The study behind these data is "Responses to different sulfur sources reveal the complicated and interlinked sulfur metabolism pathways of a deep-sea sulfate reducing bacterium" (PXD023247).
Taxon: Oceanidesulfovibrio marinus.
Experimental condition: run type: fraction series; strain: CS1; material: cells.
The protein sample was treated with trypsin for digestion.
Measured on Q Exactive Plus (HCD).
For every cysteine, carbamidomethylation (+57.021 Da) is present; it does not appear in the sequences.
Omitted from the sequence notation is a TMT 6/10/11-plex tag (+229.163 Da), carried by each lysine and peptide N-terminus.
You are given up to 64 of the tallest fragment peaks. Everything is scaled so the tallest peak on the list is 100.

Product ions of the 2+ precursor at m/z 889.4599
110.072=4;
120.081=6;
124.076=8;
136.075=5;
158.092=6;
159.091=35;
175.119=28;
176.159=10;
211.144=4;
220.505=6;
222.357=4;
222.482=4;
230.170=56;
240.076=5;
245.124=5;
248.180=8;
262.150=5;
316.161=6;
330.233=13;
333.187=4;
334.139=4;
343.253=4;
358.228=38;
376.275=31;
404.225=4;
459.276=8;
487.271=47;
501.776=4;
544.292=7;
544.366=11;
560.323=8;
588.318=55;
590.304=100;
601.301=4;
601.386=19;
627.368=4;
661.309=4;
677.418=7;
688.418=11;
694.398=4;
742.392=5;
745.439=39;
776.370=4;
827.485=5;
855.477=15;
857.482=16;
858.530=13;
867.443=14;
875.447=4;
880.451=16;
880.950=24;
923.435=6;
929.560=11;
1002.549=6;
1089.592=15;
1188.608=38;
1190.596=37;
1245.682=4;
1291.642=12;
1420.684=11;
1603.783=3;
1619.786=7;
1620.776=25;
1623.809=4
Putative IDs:
1) QETPGIFADWAASR (0.99)
Formula: C77[13C]4H121N20[15N]O24 | Theoretical neutral mass: 1776.8998 Da | Error: +3.1 ppm | Matched intensity: 66% | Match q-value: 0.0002 | Precursor neutral mass: 1776.905 Da
Assigned peaks:
110.072=4 <n/a>;
120.081=6 <F immonium>;
124.076=8 <n/a>;
136.075=5 <n/a>;
158.092=6 <y1-NH3>;
159.091=35 <W immonium>;
175.119=28 <y1>;
176.159=10 <n/a>;
211.144=4 <n/a>;
220.505=6 <n/a>;
222.357=4 <n/a>;
222.482=4 <n/a>;
230.170=56 <cleaved tag>;
240.076=5 <n/a>;
245.124=5 <y2-NH3>;
248.180=8 <n/a>;
262.150=5 <y2>;
316.161=6 <y3-NH3>;
330.233=13 <a1>;
333.187=4 <y3>;
334.139=4 <internal-FAD>;
343.253=4 <n/a>;
358.228=38 <b1>;
376.275=31 <n/a>;
404.225=4 <y4>;
459.276=8 <a2>;
487.271=47 <b2>;
501.776=4 <n/a>;
544.292=7 <n/a>;
544.366=11 <n/a>;
560.323=8 <a3>;
588.318=55 <b3>;
590.304=100 <y5>;
601.301=4 <internal-PGIFAD>;
601.386=19 <n/a>;
627.368=4 <n/a>;
661.309=4 <n/a>;
677.418=7 <n/a>;
688.418=11 <n/a>;
694.398=4 <n/a>;
742.392=5 <b5>;
745.439=39 <n/a>;
776.370=4 <y7>;
827.485=5 <a6>;
855.477=15 <b6>;
857.482=16 <n/a>;
858.530=13 <n/a>;
867.443=14 <n/a>;
875.447=4 <n/a>;
880.451=16 <prec-H2O++>;
880.950=24 <prec-NH3++>;
923.435=6 <y8>;
929.560=11 <n/a>;
1002.549=6 <b7>;
1089.592=15 <n/a>;
1188.608=38 <b9>;
1190.596=37 <y11>;
1245.682=4 <n/a>;
1291.642=12 <y12>;
1420.684=11 <y13>;
1603.783=3 <b13>;
1619.786=7 <n/a>;
1620.776=25 <n/a>;
1623.809=4 <n/a>